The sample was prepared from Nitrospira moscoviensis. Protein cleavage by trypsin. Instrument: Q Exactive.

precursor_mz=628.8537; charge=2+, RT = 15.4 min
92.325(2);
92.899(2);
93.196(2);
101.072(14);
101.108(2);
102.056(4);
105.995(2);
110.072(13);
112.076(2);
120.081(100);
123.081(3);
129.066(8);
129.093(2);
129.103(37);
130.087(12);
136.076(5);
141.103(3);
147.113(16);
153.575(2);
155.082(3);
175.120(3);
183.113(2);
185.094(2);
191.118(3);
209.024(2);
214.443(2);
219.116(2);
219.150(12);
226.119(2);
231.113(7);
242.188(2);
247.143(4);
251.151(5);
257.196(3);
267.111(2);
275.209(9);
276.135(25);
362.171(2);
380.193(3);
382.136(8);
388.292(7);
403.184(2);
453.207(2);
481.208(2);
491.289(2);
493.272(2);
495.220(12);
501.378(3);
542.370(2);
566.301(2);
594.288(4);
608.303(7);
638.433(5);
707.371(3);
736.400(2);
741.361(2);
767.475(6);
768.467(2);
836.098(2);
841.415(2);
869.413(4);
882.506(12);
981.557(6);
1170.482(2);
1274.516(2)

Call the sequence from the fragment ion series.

The precursor ion (m/z 628.8537, charge 2+) has a neutral mass of 1255.693 Da.

y ions: C-terminus first, starting mass water plus a proton (19.018):
y1 147.113: +128.095 = K
y2 275.209: +128.096 = K
y3 388.292: +113.083 = L/I
y4 501.378: +113.086 = L/I
y5 638.433: +137.055 = H
y6 767.475: +129.042 = E
y7 882.506: +115.031 = D
y8 981.557: +99.051 = V
From the last y ion to the whole peptide (MH+): 275.14 = possibly F + Q, or K + M(+15.99)

Take a proton (1.007) as the start and read the b series from the N-terminus:
b? 129.066: +128.059 = possibly Q, or A + G
b? 276.135: +147.069 = F
b? 869.413: +593.278 = a gap of unknown composition
Last b -> MH+ - H2O (whole peptide): 369.28 = a gap of unknown composition

Reading, N- to C-terminus: [gap 128.059]FVDEHLLKK (unresolved stretches are given as masses). L is written for L/I.

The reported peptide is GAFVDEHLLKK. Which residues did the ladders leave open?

GA weighs 128.059, for the gap of 128.059.
Its calculated mass is 1255.692 Da, and the precursor gives 1255.693.

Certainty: secure
Peak assignments:
a2	101.072
imm(K)	101.108
imm(E)	102.056
imm(H)	110.072
imm(F)	120.081
b2	129.066
y1-H2O	129.103
y1-NH3	130.087
y1	147.113
int. FV-CO	219.150
int. LK	242.188
int. FV	247.143
int. HL	251.151
y2-H2O	257.196
int. EH	267.111
y2	275.209
b3	276.135
int. FVD	362.171
int. EHL	380.193
int. DEH	382.136
y3	388.292
int. VDEH	481.208
y8^2	491.289
int. DEHL	495.220
y4	501.378
y5	638.433
y6	767.475
b8	869.413
y7	882.506
y8	981.557